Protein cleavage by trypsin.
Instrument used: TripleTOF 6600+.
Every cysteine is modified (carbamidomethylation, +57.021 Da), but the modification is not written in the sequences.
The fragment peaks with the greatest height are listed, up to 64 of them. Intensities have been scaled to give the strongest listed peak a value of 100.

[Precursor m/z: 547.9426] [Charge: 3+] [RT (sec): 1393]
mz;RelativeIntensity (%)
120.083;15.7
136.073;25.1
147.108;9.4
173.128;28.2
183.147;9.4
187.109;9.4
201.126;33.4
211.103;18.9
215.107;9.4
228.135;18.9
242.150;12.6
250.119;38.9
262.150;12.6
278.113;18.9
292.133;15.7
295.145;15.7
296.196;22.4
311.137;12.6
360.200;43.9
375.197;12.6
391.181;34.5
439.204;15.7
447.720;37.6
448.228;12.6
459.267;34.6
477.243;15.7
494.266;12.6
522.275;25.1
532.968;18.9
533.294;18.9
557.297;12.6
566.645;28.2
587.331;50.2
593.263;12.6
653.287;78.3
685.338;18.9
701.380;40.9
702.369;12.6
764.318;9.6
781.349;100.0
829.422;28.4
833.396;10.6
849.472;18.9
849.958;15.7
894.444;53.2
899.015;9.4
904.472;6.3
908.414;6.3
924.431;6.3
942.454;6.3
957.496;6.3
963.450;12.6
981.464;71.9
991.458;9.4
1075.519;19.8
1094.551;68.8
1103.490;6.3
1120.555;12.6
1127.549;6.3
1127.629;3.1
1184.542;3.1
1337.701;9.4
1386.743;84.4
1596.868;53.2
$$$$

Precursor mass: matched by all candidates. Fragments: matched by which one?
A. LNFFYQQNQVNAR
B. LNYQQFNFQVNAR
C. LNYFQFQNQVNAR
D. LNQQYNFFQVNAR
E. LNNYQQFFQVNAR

A, peptide LNFFYQQNQVNAR. b and y ions matched in the spectrum: 11 for A, 5 for B, 6 for C, 5 for D and 5 for E.

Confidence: 99%
Ions assigned: y3 +NAR at 360.20; y4 +V at 459.27; y5 +Q at 587.33; y6 +N at 701.38; y7 +Q at 829.42; y8 +Q at 957.50; y9 +Y at 1120.56; b2 +LN at 228.14; b3 +F at 375.20; b4 +F at 522.28; b5 +Y at 685.34; b7-NH3 at 924.43; immonium F at 120.08